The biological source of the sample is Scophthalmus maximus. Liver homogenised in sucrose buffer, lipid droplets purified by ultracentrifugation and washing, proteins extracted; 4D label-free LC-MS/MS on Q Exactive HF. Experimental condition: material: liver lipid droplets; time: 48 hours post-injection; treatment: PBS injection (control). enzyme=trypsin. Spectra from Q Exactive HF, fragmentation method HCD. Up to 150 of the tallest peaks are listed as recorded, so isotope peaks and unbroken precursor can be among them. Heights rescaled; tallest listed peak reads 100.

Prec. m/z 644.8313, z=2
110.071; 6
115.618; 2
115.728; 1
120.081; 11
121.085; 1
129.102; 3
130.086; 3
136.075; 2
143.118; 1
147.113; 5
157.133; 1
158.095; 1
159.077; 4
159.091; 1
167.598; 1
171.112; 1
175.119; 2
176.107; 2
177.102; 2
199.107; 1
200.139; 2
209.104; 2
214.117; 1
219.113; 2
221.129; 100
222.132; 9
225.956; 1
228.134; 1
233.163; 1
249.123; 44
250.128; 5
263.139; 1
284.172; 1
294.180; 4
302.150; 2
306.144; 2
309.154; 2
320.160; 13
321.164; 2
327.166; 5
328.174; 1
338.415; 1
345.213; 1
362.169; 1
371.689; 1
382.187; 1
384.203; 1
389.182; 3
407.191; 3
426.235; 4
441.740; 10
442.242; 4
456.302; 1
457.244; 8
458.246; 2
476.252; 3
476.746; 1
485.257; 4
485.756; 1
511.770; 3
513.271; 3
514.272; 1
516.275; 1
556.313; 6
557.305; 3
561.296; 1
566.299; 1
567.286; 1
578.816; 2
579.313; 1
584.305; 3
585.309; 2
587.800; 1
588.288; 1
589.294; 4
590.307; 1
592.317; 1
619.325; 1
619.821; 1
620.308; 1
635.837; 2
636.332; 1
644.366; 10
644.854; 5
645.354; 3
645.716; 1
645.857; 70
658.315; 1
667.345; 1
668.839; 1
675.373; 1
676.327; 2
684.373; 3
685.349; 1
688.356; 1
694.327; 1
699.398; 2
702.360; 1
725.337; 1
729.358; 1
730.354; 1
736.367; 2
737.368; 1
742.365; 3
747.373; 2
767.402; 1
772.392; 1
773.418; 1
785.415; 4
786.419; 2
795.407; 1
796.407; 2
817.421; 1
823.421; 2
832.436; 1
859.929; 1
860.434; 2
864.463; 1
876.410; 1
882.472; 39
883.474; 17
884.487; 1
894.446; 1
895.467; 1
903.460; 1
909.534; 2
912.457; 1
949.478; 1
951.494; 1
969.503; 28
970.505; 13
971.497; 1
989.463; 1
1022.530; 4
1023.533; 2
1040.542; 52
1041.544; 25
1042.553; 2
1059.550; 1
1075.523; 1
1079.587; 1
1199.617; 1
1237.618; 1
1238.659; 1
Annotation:
| m/z | ion |
|---|---|
| 147.113 | y1 +K |
| 294.180 | y2 +F |
| 457.244 | y3 +Y |
| 556.313 | y4 +V |
| 684.373 | y5 +Q |
| 785.415 | y6 +T |
| 882.472 | y7 +P |
| 441.740 | y7(2+) |
| 969.503 | y8 +S |
| 485.257 | y8(2+) |
| 1040.542 | y9 +A |
| 249.123 | b2 +TF |
| 320.160 | b3 +A |
| 407.191 | b4 +S |
| 129.102 | y1-H2O |
| 130.086 | y1-NH3 |
| 667.345 | y5-NH3 |
| 767.402 | y6-H2O |
| 864.463 | y7-H2O |
| 951.494 | y8-H2O |
| 476.252 | y8-H2O(2+) |
| 476.746 | y8-NH3(2+) |
| 1022.530 | y9-H2O |
| 511.770 | y9-H2O(2+) |
| 302.150 | b3-H2O |
| 389.182 | b4-H2O |
| 221.129 | a2 |
| 159.077 | int AS |
| 171.112 | int PT-CO |
| 199.107 | int PT |
| 200.139 | int QV-CO |
| 219.113 | int FA |
| 228.134 | int QV |
| 263.139 | int VY |
| 306.144 | int FAS |
| 309.154 | int PTQ-H2O |
| 327.166 | int PTQ |
| 426.235 | int PTQV |
| 589.294 | int PTQVY |
| 736.367 | int PTQVYF |
| 120.081 | immonium F |
| 136.075 | immonium Y |
| 121.085 | immonium F 13C |
| 222.132 | a2 13C |
| 250.128 | b2 13C |
| 321.164 | b3 13C |
| 442.242 | y7(2+) 13C |
| 458.246 | y3 13C |
| 485.756 | y8(2+) 13C |
| 737.368 | int PTQVYF 13C |
| 786.419 | y6 13C |
| 883.474 | y7 13C |
| 970.505 | y8 13C |
| 1023.533 | y9-H2O 13C |
| 1041.544 | y9 13C |
| 1042.553 | y9 13C2 |
Shortlist:
  TFASPTQVYFK: 0.99
Mods: none | Elemental formula: C62H89N13O17 | Monoisotopic mass: 1287.6499 Da | Mass error: -1.5 ppm | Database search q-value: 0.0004 | Residues the ladder does not order: T1-F2